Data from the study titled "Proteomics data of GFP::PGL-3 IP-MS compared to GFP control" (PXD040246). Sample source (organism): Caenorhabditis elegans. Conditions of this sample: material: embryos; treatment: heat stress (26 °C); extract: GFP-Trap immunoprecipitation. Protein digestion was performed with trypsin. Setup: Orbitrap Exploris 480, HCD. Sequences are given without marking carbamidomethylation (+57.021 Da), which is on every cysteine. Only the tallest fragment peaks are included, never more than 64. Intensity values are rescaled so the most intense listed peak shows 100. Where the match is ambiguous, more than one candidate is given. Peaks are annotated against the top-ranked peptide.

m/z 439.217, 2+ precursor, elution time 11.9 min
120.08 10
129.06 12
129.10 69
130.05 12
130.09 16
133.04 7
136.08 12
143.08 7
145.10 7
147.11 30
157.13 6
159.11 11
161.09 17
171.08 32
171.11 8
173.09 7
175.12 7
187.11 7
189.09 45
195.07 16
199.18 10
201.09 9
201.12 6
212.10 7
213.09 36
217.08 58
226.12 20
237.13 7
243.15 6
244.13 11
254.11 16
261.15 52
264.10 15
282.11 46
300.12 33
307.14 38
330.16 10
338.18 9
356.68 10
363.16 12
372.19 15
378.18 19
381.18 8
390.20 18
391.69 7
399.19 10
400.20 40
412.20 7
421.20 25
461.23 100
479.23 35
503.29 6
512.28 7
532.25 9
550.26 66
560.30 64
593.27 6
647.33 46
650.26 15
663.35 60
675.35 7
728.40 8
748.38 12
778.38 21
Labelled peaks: 147.11 [y1], 261.15 [y2], 390.20 [y3], 461.23 [y4], 560.30 [y5], 647.33 [y6], 748.38 [y7], 130.05 [b1], 129.10 [y1-H2O], 130.09 [y1-NH3], 243.15 [y2-H2O], 244.13 [y2-NH3], 372.19 [y3-H2O], 213.09 [b2-H2O], 300.12 [b3-H2O], 399.19 [b4-H2O]
Likeliest peptide: (+42.01)-STSVAENK
Reliability: very high, 99%
Modifications: acetylation on the N-terminus
Elemental formula: C35H60N10O16
Cleavages seen: 7 of 7
Protein: Eukaryotic translation initiation factor 4E-3 (ife-3, O61955)
Location: 2-9
Organism: Caenorhabditis elegans
Measured neutral mass: 876.419 Da
Order not fixed by the main ion series: none